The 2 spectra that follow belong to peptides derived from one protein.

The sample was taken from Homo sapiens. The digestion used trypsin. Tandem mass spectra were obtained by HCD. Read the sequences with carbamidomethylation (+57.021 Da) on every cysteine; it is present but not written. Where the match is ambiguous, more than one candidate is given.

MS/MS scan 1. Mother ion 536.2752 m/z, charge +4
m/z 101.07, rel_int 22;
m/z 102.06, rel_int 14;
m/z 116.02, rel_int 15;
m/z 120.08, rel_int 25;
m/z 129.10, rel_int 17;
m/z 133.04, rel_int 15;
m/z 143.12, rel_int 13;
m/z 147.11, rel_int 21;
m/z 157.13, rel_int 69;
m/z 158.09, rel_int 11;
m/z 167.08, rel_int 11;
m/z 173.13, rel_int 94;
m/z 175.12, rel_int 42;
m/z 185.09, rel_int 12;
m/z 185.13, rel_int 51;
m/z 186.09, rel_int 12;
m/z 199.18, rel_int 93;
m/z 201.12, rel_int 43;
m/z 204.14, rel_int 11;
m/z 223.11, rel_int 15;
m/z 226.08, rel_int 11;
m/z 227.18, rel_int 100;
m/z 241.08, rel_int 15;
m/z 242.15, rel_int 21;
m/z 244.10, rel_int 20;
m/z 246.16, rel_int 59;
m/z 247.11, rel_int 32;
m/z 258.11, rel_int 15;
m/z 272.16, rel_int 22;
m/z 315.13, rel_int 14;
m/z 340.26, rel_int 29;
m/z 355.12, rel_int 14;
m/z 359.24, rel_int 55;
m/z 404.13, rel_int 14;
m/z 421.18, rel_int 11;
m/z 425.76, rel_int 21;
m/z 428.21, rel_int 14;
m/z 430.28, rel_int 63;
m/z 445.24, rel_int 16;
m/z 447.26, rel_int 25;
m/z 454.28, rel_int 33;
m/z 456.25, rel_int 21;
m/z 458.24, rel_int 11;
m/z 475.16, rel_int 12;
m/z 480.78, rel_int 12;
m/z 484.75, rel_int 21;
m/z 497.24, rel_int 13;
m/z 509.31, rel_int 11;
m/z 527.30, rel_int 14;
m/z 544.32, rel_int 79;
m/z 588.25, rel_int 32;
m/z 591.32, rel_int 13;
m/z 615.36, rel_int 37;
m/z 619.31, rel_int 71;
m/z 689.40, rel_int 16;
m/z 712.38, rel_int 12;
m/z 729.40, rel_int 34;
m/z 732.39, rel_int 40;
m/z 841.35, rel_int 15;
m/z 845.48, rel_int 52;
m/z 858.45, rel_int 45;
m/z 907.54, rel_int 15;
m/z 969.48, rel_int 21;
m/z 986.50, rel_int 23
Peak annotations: 101.07 is Imm-Q; 102.06 is Imm-E; 133.04 is Imm-C(cam); 157.13 is a2; 158.09 is y1-NH3; 175.12 is y1; 185.13 is b2; 246.16 is y2; 272.16 is a3; 315.13 is internal ADQ; 359.24 is y3; 404.13 is internal DQC; 428.21 is b4; 430.28 is y4; 456.25 is internal PSSLA; 475.16 is internal ADQC; 484.75 is y9-H2O(2+); 527.30 is y5-NH3; 544.32 is y5; 588.25 is b5; 615.36 is y6; 712.38 is y7-NH3; 729.40 is y7; 841.35 is b8-H2O; 858.45 is y8; 969.48 is y9-NH3; 986.50 is y9
Sequences that fit:
1. IADQCPSSLAIQENANALAR [very strong, 99%]

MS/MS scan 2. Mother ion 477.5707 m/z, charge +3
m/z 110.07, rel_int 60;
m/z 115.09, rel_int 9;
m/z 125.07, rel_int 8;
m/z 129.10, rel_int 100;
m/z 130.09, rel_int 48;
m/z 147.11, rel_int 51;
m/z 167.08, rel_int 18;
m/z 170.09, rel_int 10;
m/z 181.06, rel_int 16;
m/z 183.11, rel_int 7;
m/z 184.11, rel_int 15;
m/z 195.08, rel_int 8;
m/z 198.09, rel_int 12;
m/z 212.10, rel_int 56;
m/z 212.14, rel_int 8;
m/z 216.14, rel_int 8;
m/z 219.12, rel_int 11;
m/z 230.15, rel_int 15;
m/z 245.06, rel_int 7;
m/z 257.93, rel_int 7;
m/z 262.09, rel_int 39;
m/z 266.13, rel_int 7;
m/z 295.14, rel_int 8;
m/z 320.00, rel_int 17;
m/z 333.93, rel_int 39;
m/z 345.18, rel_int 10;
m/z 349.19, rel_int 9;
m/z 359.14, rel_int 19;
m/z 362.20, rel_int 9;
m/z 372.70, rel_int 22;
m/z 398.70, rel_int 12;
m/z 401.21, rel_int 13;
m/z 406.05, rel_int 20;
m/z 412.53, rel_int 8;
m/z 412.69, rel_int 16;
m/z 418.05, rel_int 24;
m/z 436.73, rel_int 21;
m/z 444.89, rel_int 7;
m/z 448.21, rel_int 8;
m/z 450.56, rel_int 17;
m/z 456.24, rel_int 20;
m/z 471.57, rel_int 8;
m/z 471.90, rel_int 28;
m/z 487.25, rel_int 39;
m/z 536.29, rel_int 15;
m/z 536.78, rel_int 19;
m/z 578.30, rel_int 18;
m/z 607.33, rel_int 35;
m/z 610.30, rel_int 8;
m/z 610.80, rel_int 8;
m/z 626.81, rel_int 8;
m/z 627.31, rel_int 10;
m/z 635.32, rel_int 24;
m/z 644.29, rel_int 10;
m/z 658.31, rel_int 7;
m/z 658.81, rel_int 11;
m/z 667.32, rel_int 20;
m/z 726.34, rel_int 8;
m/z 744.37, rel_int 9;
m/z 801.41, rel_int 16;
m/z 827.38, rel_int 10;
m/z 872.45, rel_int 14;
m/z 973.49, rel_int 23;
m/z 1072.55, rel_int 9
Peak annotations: 110.07 is Imm-H; 129.10 is y1-H2O; 130.09 is y1-NH3; 147.11 is y1; 184.11 is a2; 195.08 is b2-NH3; 212.10 is b2; 212.14 is internal TK-H2O; 230.15 is internal TK; 262.09 is internal NM(ox); 266.13 is internal AGH; 295.14 is b3-CH4SO; 359.14 is b3; 372.70 is y6(2+); 401.21 is y7(2+); 412.69 is b8(2+); 436.73 is y8(2+); 448.21 is b9(2+); 456.24 is precursor-CH4SO(3+); 471.57 is precursor-H2O(3+); 471.90 is precursor-NH3(3+); 487.25 is y9(2+); 536.29 is y4; 536.78 is y10(2+); 578.30 is y11-CH4SO(2+); 607.33 is y5; 610.30 is y11(2+); 610.80 is y11(2+) M+1; 635.32 is y12-CH4SO(2+); 658.31 is y12-H2O(2+); 658.81 is y12-NH3(2+); 667.32 is y12(2+); 801.41 is y7; 872.45 is y8; 973.49 is y9; 1072.55 is y10
Sequences that fit:
1. PNM(ox)VTAGHACTKK [very strong, 99%]

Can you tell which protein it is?
Fructose-bisphosphate aldolase B (ALDOB, P05062).

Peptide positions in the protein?
IADQCPSSLAIQENANALAR (154-173), PNMVTAGHACTKK (231-243).

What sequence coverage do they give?
33 of 364 residues; coverage 9%.